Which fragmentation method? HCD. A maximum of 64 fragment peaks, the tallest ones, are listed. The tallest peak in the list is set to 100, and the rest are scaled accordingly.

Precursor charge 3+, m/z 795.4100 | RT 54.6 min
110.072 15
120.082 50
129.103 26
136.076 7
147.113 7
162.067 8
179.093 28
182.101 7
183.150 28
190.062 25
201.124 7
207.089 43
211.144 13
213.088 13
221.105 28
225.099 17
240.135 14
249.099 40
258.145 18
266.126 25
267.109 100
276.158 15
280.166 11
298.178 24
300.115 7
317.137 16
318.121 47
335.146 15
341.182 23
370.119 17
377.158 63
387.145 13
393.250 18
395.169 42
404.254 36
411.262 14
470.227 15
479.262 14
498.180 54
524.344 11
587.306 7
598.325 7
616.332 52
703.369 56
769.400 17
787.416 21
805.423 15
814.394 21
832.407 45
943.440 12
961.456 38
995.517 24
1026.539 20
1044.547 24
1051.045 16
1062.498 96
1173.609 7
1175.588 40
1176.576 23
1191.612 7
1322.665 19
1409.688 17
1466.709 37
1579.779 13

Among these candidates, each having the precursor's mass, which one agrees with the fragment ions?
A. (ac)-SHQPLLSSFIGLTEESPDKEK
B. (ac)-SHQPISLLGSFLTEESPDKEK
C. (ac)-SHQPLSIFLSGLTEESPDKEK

Result: B, (ac)-SHQPISLLGSFLTEESPDKEK. Series b and y, matched ions: 14 for A, 17 for B and 14 for C.

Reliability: secure
Fragment matches: 110.072 [immonium H] | 120.082 [immonium F] | 129.103 [y1-H2O] | 147.113 [y1] | 183.150 [int. PI-CO] | 201.124 [int. IS] | 211.144 [int. PI] | 213.088 [int. PD] | 249.099 [b2-H2O] | 258.145 [y2-H2O] | 266.126 [int. HQ] | 267.109 [b2] | 276.158 [y2] | 280.166 [int. PIS-H2O] | 298.178 [int. PIS] | 341.182 [int. PDK] | 377.158 [b3-H2O] | 395.169 [b3] | 404.254 [y3] | 411.262 [int. PISL] | 470.227 [int. PDKE] | 479.262 [b9-H2O++] | 524.344 [int. PISLL] | 598.325 [y5-H2O] | 616.332 [y5] | 703.369 [y6] | 787.416 [b7-H2O] | 805.423 [b7] | 814.394 [y7-H2O] | 832.407 [y7] | 943.440 [y8-H2O] | 961.456 [y8] | 995.517 [y18++] | 1044.547 [b10-H2O] | 1051.045 [y19-NH3++] | 1062.498 [y9] | 1175.588 [y10] | 1191.612 [b11-H2O] | 1322.665 [y11] | 1409.688 [y12] | 1466.709 [y13] | 1579.779 [y14]